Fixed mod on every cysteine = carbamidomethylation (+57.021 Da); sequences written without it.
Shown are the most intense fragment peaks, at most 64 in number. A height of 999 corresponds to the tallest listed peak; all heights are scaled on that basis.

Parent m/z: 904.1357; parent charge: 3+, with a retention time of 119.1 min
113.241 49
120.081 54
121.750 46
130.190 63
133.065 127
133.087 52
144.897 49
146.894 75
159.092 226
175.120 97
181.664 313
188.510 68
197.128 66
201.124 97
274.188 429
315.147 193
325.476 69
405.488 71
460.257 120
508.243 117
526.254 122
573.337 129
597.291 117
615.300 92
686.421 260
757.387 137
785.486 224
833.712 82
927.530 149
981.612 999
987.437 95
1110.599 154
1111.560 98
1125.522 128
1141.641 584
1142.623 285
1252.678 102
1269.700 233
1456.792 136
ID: EELTAAGLDNQIWQCPVVLLADVR
Confidence in the match: probable, 90%
PTMs: only the fixed ones
Molecular formula: C119H192N32O38S
Bond coverage: 10 of 23
From protein: GMP synthase [glutamine-hydrolyzing] (guaA, P9WMS7)
Protein's organism: Mycobacterium tuberculosis
Observed mass: 2709.385 Da
Ions assigned: y1 = 175.120 | y2 = 274.188 | y4 = 460.257 | y5 = 573.337 | y6 = 686.421 | y7 = 785.486 | y9 = 981.612 | y10 = 1141.641 | y11 = 1269.700 | b6 = 615.300 | y11-NH3 = 1252.678 | b5-H2O = 526.254 | b6-H2O = 597.291 | int. PV = 197.128 | int. WQ = 315.147 | imm W = 159.092

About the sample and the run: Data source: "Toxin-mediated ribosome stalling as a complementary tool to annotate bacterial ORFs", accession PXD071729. Sample: Mycobacterium tuberculosis H37Rv. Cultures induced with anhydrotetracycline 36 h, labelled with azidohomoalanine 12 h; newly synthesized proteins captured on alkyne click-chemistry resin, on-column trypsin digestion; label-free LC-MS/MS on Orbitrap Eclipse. Enzymatic digestion was performed using trypsin. Instrument of acquisition: Orbitrap Eclipse.